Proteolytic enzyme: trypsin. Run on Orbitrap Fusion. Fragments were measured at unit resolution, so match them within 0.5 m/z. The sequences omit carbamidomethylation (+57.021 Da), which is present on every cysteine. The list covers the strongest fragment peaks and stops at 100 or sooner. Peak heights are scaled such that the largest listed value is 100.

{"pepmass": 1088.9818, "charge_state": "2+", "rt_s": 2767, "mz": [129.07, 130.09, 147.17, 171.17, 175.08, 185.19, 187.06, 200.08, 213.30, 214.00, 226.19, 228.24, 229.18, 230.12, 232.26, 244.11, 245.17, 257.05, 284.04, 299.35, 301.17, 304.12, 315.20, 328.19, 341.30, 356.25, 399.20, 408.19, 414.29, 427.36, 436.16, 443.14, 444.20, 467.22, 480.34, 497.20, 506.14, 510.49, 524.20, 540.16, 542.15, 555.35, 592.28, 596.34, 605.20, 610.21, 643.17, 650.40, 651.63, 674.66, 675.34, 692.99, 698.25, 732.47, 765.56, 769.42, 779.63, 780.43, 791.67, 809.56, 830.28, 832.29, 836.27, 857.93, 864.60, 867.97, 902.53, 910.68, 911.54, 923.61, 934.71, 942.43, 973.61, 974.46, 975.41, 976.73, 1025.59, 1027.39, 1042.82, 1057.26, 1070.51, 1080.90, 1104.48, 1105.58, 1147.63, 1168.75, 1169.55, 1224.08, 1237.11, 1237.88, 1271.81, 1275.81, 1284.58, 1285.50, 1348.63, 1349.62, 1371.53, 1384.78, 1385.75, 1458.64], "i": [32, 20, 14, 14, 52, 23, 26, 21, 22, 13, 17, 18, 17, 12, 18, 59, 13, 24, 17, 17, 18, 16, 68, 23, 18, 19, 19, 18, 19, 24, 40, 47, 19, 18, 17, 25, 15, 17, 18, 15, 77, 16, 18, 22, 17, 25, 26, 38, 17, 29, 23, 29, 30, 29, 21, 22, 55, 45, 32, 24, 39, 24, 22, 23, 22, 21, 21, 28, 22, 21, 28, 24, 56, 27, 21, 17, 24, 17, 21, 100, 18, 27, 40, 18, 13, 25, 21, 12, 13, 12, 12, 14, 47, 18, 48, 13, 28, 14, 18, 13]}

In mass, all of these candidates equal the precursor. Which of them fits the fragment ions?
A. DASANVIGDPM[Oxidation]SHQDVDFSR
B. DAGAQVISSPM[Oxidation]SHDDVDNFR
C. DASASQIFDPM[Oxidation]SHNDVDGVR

B, i.e. DAGAQVISSPM[Oxidation]SHDDVDNFR. Match counts for b and y ions: 4 for A, 13 for B and 5 for C.

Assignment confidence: near certain, 99%
Identified fragments:
175.08	y1
187.06	b2
226.19	b3-H2O
244.11	b3
304.12	y2-H2O
315.20	b4
436.16	y3
443.14	b5
444.20	b5 isotope
524.20	b6-H2O
542.15	b6
650.40	y5
867.97	y15++
1104.48	y9
1105.58	y9 isotope
1348.63	y11
1349.62	y11 isotope